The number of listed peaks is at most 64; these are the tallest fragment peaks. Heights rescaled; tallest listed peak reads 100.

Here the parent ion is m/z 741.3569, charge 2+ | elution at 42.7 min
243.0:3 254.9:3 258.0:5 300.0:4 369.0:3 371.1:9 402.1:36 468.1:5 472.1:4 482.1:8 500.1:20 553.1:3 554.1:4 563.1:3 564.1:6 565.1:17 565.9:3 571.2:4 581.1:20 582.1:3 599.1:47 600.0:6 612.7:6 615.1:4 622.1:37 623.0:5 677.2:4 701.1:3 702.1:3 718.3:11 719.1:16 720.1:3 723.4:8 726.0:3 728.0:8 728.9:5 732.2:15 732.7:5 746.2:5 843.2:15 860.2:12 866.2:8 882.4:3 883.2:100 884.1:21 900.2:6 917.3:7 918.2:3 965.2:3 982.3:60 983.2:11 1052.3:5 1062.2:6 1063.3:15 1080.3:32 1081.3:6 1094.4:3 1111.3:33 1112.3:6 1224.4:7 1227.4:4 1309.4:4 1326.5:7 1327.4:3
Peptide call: none found
Measured neutral mass: 1480.699 Da

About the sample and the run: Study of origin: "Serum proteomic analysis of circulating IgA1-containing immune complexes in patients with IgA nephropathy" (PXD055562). The biological material was derived from Homo sapiens. Proteins were cut into peptides with trypsin. Instrument: LTQ Orbitrap Velos. Expect fragment mass errors of up to 0.5 m/z.